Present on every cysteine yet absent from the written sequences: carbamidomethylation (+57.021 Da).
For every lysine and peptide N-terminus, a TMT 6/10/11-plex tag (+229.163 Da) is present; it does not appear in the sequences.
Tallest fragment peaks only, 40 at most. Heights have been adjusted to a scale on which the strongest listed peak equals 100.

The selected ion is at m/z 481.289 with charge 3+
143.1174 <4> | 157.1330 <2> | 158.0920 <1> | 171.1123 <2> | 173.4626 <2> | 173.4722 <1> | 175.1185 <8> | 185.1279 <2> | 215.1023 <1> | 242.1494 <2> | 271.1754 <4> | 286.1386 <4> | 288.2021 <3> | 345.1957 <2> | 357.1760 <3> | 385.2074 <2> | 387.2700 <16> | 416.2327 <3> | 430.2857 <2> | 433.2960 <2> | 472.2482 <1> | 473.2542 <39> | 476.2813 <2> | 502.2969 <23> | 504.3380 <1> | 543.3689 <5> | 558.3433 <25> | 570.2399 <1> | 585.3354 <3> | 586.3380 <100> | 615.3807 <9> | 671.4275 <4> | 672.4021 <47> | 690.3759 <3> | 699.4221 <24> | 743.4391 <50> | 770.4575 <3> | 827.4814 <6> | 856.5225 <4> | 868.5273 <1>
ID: DAGLIAGLN(deam)VLR
How sure: almost certain, 99%
Theoretical neutral mass: 1440.8503 Da
Intensity explained: 94%
Bonds covered: 11 of 11
Source protein: Heat shock protein 70-like protein (CTHT_0007430, G0RYP6)
Protein's organism: Chaetomium thermophilum
Stretches of unproven order: none
What each peak is: 143.12 [int(GL-CO)], 157.13 [int(IA-CO)], 158.09 [y1-NH3], 171.11 [int(GL)], 175.12 [y1], 185.13 [int(IA)], 215.10 [int(N(deam)V)], 242.15 [int(AGL)], 271.18 [y2-NH3], 286.14 [int(GLN(deam))], 288.20 [y2], 345.20 [b1], 357.18 [int(AGLN(deam))], 385.21 [int(GLN(deam)V)], 387.27 [y3], 416.23 [b2], 473.25 [b3], 502.30 [y4], 558.34 [a4], 586.34 [b4], 615.38 [y5], 671.43 [a5], 672.40 [y6], 699.42 [b5], 743.44 [y7], 770.46 [b6], 827.48 [b7], 856.52 [y8]

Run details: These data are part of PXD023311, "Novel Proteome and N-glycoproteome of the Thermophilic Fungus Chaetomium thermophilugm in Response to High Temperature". The sample was sourced from Thermochaetoides thermophila. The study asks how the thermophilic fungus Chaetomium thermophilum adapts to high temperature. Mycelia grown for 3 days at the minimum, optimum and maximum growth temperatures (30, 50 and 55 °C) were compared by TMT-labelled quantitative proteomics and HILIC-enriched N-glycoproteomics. Conditions of this sample: strain: CGMCC 3.17990; material: mycelium; medium: CCM medium; time: 3 days growth; temperature: 30, 50 and 55 °C mixed in one TMT set; fraction: 7. Protease used: trypsin. Acquisition: HCD on Q Exactive Plus.